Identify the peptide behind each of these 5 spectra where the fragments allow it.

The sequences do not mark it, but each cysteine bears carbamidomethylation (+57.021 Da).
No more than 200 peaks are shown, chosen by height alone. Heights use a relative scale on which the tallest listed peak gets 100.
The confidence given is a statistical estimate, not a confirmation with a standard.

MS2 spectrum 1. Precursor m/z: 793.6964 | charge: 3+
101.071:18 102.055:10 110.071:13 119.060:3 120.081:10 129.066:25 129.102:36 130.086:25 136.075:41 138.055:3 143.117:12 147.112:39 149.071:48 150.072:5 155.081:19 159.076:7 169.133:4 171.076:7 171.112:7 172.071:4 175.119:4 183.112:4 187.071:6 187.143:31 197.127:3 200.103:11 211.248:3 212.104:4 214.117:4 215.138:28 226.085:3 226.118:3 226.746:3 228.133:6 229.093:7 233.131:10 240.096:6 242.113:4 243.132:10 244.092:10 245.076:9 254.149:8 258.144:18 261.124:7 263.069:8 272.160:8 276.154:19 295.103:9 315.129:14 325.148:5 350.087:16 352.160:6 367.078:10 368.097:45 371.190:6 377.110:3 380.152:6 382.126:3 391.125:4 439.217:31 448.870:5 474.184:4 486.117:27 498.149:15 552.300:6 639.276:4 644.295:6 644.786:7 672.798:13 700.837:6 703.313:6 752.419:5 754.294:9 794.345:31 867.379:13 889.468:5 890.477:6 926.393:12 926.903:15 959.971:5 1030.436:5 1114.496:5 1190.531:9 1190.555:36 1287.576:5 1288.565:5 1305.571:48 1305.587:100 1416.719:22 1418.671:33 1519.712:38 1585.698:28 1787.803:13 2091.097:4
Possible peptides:
- AGADM(ox)NNGLTIN(deam)GEDHSLLYEK (prob. 99%)
Annotated peaks: 101.071 [a2] | 102.055 [immonium E] | 110.071 [immonium H] | 129.066 [b2] | 129.102 [y1-18] | 130.086 [y1-17] | 136.075 [immonium Y] | 143.117 [int GL-28] | 147.112 [y1] | 159.076 [int AD-28] | 171.112 [int GL] | 172.071 [int NG] | 187.071 [int AD] | 187.143 [int LT-28] | 197.127 [int LT-18] | 200.103 [b3] | 215.138 [int LT] | 229.093 [int NN] | 244.092 [int GAD] | 245.076 [int ED] | 254.149 [int GLT-18] | 258.144 [y2-18] | 263.069 [int DM(ox)] | 272.160 [int GLT] | 276.154 [y2] | 315.129 [b4] | 377.110 [int DM(ox)N] | 391.125 [int GADM(ox)] | 439.217 [y3] | 552.300 [y4] | 644.295 [y11-18^2] | 644.786 [y11-17^2] | 700.837 [y12-18^2] | 752.419 [y6] | 889.468 [y7] | 1190.555 [y10] | 1287.576 [y11-18] | 1288.565 [y11-17] | 1305.587 [y11] | 1418.671 [y12] | 1519.712 [y13]

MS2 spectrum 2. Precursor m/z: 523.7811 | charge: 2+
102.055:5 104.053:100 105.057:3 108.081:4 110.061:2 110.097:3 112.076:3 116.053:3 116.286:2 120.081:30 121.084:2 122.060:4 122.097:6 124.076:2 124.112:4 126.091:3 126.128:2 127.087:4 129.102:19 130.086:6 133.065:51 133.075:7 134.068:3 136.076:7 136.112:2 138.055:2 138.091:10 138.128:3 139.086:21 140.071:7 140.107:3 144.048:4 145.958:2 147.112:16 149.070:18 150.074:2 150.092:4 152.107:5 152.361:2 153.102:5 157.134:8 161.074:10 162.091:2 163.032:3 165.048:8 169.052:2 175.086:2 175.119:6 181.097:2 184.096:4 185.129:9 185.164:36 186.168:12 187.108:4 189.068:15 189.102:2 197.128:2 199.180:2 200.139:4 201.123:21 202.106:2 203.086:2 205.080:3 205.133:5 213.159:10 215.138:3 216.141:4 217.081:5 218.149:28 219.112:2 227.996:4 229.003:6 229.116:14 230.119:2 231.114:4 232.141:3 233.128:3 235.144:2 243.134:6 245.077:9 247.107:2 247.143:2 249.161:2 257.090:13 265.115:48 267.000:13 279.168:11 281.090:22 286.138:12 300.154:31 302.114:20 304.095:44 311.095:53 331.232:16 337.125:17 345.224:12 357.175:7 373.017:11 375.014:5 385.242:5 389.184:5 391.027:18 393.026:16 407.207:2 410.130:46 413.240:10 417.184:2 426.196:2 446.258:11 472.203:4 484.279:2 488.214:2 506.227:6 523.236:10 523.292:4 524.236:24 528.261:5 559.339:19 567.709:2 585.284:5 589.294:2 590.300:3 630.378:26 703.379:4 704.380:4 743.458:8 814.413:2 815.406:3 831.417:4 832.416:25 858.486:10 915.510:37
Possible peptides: no confident match

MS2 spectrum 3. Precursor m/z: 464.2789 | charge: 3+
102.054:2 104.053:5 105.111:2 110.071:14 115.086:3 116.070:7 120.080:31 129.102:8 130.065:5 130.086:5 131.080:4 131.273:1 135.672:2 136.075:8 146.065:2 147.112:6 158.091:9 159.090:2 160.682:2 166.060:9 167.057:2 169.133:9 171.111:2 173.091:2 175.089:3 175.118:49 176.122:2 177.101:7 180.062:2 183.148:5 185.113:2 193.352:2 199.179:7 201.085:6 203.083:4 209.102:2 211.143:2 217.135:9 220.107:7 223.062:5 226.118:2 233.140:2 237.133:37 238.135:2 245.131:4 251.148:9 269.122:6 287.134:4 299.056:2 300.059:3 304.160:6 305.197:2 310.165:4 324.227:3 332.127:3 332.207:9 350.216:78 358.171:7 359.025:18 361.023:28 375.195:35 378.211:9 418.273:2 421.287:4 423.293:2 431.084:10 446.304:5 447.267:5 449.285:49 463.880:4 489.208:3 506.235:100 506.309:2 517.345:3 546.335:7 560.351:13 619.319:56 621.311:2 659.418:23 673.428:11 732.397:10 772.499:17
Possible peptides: no reliable match

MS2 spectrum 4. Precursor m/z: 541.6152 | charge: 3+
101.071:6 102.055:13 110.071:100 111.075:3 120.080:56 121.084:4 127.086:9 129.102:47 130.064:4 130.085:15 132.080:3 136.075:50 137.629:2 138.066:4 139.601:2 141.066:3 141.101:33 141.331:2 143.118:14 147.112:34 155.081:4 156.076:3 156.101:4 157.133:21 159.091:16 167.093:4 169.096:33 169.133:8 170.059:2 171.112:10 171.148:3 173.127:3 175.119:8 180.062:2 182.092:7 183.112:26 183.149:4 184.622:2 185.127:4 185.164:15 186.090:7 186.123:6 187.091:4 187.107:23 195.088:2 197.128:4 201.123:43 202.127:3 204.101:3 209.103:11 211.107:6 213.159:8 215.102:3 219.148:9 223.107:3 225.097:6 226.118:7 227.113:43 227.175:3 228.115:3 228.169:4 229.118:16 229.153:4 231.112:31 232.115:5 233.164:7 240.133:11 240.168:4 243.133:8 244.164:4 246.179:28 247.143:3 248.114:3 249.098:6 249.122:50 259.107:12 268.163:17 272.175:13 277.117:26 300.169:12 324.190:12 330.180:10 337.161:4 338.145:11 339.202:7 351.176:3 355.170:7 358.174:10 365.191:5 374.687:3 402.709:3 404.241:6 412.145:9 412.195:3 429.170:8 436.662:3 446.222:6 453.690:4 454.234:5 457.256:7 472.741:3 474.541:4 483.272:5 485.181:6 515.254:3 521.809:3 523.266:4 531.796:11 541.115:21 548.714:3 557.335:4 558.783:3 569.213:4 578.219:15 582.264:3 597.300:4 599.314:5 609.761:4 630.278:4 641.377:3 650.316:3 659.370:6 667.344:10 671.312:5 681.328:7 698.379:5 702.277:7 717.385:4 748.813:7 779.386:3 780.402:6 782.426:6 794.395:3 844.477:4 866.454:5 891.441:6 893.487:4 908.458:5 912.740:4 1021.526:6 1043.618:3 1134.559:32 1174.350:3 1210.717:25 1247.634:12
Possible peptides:
- EFVLGSVSHNVVQHA (prob. 99%)
Annotated peaks: 101.071 [immonium Q] | 102.055 [a1] | 110.071 [immonium H] | 111.075 [immonium H iso1] | 120.080 [immonium F] | 121.084 [immonium F iso1] | 209.103 [y2-18] | 227.113 [y2] | 228.115 [y2 iso1] | 249.122 [a2] | 259.107 [b2-18] | 277.117 [b2] | 337.161 [y3-18] | 338.145 [y3-17] | 351.176 [int HNV] | 355.170 [y3] | 358.174 [b3-18] | 365.191 [int VQH] | 402.709 [y7^2] | 446.222 [y8^2] | 454.234 [y4] | 558.783 [y11-18^2] | 650.316 [y6-17] | 667.344 [y6] | 891.441 [y8] | 1134.559 [y11] | 1247.634 [y12]

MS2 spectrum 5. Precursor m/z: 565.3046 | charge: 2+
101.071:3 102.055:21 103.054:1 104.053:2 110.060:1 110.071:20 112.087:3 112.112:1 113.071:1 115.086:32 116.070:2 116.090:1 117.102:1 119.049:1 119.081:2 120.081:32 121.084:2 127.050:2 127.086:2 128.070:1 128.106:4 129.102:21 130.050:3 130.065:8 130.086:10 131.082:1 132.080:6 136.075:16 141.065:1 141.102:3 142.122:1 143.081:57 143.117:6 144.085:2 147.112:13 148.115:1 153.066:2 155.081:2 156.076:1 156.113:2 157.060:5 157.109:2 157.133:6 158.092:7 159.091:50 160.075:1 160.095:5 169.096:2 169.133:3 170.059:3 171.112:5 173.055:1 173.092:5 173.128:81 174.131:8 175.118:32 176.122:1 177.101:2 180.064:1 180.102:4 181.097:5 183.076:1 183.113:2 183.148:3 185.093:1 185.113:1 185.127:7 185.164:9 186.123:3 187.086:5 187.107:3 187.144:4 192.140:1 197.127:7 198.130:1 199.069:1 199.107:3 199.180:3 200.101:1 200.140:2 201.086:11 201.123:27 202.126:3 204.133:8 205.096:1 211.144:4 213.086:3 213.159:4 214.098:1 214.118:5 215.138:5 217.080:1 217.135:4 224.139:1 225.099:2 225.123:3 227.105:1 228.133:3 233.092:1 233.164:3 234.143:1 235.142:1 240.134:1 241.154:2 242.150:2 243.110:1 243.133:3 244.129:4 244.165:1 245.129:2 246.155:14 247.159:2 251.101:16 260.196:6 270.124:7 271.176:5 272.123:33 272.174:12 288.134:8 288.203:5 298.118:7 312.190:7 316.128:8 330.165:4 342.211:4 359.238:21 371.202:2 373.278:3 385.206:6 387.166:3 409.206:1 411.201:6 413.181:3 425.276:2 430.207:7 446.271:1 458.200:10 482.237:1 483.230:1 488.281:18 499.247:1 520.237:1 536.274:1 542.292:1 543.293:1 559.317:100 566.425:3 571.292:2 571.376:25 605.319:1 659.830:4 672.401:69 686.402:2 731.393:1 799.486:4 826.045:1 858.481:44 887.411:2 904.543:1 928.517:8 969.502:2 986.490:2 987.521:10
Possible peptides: unknown

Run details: Proteins were subjected to digestion with trypsin. Instrument used: Q Exactive. The software merged each recognised isotope cluster into one peak at charge 1.